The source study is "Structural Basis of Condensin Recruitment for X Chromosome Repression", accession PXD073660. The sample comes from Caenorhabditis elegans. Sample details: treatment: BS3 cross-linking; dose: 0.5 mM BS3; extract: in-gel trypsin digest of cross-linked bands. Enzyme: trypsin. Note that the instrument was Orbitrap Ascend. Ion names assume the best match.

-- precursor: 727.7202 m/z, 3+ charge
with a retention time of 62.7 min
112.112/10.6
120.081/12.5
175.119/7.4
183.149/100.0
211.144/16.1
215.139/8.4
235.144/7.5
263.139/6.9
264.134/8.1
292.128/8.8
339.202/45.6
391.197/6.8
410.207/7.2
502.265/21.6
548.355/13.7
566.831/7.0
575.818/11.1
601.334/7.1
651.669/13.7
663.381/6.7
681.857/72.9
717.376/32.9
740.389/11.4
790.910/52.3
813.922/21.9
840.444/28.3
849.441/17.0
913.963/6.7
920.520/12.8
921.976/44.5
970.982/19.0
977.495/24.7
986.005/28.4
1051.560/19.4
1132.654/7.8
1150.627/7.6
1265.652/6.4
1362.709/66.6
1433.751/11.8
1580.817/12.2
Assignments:
  175.12 y1 +R
  548.36 y4 +FLL
  663.38 y5 +D
  920.52 y7 +EK
  1051.56 y8 +M
  1150.63 y9 +V
  575.82 y9^2
  1265.65 y10 +D
  1362.71 y11 +P
  681.86 y11^2
  1433.75 y12 +A
  717.38 y12^2
  1580.82 y13 +F
  790.91 y13^2
  840.44 y14^2 +V
  921.98 y15^2 +Y
  986.01 y16^2 +Q
  211.14 b2 +[Delta:H(2)C(2)]-AI
  339.20 b3 +Q
  502.27 b4 +Y
  601.33 b5 +V
  977.50 y16-NH3^2
  183.15 a2
  235.14 YV-CO internal
  263.14 YV internal
  264.13 QY-CO internal
  292.13 QY internal
  391.20 QYV internal
  410.21 YVF internal
  120.08 imm F
Best match: [Delta:H(2)C(2)]-AIQYVFAPDVMEKDFLLR (confidence 85%)
PTMs: an acetaldehyde adduct on the N-terminus
Calculated mass: 2180.1340 Da
Error: +2.2 ppm
Share of listed intensity explained: 85%
Backbone bonds with an ion: 13 of 17
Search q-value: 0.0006
Protein: Condensin complex subunit 1 (dpy-28, Q9U2M1)
Position in protein: 230-247
Organism: Caenorhabditis elegans
Neutral mass: 2180.139 Da